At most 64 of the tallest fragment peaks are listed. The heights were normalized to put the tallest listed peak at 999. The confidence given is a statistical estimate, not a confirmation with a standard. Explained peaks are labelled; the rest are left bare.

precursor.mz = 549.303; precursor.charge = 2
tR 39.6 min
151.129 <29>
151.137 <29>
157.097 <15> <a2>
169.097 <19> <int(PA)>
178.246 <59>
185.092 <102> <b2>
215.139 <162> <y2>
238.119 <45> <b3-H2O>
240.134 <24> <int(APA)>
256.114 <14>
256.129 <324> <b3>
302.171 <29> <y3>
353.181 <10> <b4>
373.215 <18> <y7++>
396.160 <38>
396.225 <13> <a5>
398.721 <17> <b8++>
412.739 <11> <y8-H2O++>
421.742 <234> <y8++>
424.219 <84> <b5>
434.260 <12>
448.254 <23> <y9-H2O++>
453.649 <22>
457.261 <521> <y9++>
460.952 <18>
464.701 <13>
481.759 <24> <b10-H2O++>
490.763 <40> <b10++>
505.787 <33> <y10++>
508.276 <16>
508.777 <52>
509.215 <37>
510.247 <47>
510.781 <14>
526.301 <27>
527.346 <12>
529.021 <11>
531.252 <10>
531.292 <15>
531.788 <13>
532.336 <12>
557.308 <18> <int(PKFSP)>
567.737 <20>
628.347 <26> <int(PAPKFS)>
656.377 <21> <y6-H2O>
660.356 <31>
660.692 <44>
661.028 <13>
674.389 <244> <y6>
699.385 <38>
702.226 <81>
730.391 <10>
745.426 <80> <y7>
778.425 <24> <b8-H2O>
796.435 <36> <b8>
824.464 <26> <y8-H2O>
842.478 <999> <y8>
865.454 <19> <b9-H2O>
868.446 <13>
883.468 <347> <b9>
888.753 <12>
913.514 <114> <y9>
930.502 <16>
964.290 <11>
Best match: SPAPAPKFSPV
Probability: 99%
PTMs: none; Molecular formula: C52H80N12O14; Theoretical neutral mass: 1096.5917 Da; Bonds covered: 8 of 10; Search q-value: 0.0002; From protein: Zyxin (ZYX, Q15942); Protein positions: 259-269; Taxon: Homo sapiens; Precursor neutral mass: 1096.591 Da; Residues whose order the peaks leave open: P6-F8

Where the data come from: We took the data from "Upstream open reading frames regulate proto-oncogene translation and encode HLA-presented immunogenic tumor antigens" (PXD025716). Source organism: Homo sapiens. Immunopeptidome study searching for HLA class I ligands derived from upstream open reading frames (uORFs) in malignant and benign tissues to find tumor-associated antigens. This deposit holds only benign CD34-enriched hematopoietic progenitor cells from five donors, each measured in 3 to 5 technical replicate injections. These are peptides measured without any protease digest. Note that fragmentation was by CID.